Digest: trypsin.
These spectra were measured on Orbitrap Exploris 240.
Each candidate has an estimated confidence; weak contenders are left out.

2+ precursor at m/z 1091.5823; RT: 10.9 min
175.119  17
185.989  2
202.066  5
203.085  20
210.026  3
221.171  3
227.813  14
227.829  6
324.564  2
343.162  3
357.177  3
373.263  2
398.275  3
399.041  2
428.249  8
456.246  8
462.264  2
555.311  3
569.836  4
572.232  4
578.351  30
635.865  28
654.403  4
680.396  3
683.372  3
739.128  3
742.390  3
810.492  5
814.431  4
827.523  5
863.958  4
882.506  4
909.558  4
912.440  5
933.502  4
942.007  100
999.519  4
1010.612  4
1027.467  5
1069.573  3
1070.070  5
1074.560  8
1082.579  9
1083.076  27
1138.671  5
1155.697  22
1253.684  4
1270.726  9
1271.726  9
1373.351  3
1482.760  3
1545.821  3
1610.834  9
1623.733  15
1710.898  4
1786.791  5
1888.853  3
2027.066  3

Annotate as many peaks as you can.
175.119 y1; 827.523 y7; 1155.697 y10; 578.351 y10++; 1270.726 y11; 635.865 y11++; 814.431 y15++; 863.958 y16++; 942.007 y18++; 999.519 y19++; 357.177 b4; 456.246 b5; 555.311 b6; 683.372 b8; 912.440 b10; 1027.467 b11; 654.403 y5-NH3; 810.492 y7-NH3; 909.558 y8-NH3; 1010.612 y9-NH3; 1138.671 y10-NH3; 569.836 y10-NH3++; 1253.684 y11-NH3; 1482.760 y13-NH3; 1610.834 y15-NH3; 933.502 y18-NH3++; 428.249 a5; 1082.579 precursor-H2O++; 1083.076 precursor-NH3++; 1271.726 y11 isotope

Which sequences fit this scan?
#1 ALDGVVGANDDQTVGVNILRR, probability 0.99

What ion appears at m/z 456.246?
Identity of m/z 456.246: b5 - the first 5 residues (ALDGV), charge 1+.

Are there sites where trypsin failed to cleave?
Missed after R20; count 1.

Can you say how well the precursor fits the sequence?
That is an error of -0.1 ppm, since the calculated m/z is 1091.5824.